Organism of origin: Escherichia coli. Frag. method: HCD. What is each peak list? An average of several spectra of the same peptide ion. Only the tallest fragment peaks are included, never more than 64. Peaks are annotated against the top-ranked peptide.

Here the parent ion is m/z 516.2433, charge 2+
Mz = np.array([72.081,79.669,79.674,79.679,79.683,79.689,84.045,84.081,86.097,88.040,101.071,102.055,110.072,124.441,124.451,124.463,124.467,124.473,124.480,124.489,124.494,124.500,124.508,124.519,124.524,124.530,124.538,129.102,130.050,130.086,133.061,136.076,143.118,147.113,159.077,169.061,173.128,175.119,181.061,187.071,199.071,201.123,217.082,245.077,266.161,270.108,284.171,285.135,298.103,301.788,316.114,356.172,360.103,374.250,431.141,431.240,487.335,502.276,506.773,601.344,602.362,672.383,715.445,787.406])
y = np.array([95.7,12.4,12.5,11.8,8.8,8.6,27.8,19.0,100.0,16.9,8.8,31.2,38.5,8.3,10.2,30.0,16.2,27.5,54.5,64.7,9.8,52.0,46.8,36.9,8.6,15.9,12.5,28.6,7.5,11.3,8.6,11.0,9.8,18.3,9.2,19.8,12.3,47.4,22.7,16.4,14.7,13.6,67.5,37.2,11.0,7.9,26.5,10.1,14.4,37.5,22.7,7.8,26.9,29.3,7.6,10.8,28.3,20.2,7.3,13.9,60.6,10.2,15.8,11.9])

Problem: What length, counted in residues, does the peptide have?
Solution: 9 residues long.

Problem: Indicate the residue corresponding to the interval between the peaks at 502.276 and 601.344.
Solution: Gap: 99.068 | Match: valine (V) | Residue mass: 99.068

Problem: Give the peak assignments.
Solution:
| m/z | ion |
|---|---|
| 72.081 | Imm-V |
| 84.045 | Imm-E-H2O |
| 84.081 | Imm-K-NH3 |
| 88.040 | a1+ |
| 102.055 | Imm-E |
| 110.072 | Imm-H |
| 129.102 | y1-H2O+ |
| 130.086 | y1-NH3+ |
| 147.113 | y1+ |
| 217.082 | a2+ |
| 245.077 | b2+ |
| 266.161 | y2-H2O+ |
| 284.171 | y2+ |
| 298.103 | int(EDA-H2O) |
| 316.114 | int(EDA) |
| 356.172 | int(AFH) |
| 360.103 | b3+ |
| 431.141 | b4+ |
| 431.240 | y3+ |
| 502.276 | y4+ |
| 601.344 | y5+ |
| 672.383 | y6+ |
| 787.406 | y7+ |

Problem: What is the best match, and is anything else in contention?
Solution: DEDAVAFHK
Est. probability: 0.99